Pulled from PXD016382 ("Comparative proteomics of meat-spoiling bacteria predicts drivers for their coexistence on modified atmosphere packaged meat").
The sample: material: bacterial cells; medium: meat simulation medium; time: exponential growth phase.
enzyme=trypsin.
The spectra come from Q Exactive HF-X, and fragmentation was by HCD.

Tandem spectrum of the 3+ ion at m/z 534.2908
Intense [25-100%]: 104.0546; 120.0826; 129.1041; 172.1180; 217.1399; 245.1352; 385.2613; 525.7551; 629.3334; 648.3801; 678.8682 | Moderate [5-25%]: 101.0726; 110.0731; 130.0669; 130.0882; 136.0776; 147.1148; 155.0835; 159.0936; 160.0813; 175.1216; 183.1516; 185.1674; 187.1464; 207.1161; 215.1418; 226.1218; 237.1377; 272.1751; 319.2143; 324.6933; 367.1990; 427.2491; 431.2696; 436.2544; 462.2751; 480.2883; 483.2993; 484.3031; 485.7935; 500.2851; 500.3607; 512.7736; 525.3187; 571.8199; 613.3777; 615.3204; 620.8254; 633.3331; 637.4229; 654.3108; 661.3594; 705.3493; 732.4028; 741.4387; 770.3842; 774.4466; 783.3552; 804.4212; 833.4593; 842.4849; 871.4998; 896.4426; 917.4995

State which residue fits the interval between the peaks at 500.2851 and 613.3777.
Spacing 113.0926 -> leucine or isoleucine (L/I), residue mass 113.0841.

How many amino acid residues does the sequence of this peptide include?
It has 14 residues.

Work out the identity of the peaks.
y(1) +R 175.1216
y(2) +P 272.1751
y(3) +L 385.2613
y(4) +D 500.2851
y(5) +I 613.3777
y(6) +Q 741.4387
y(7) +T 842.4849
y(8)^2 +K 485.7935
y(10)^2 +GD 571.8199
y(11)^2 +N[Deamidated] 629.3334
y(12)^2 +V 678.8682
b(2) +MI 245.1352
y(11)-NH3^2 620.8254
a(2) 217.1399
Imm-Q 101.0726
Imm-M 104.0546

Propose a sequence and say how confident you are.
MIVN[Deamidated]GDKTQIDLPR [99%]

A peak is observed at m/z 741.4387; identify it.
At m/z 741.4387 the ion is y(6), which denotes the last 6 residues (QIDLPR), charge 1+.

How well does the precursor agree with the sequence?
The computed m/z is 534.2836; the error is therefore +13.4 ppm.

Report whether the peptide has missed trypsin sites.
1, located after K7.

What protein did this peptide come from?
PhoH-like protein (CKN69_09720, A0A2R8A032, Carnobacterium divergens), residues 261 to 274 (shared; other genes: 2).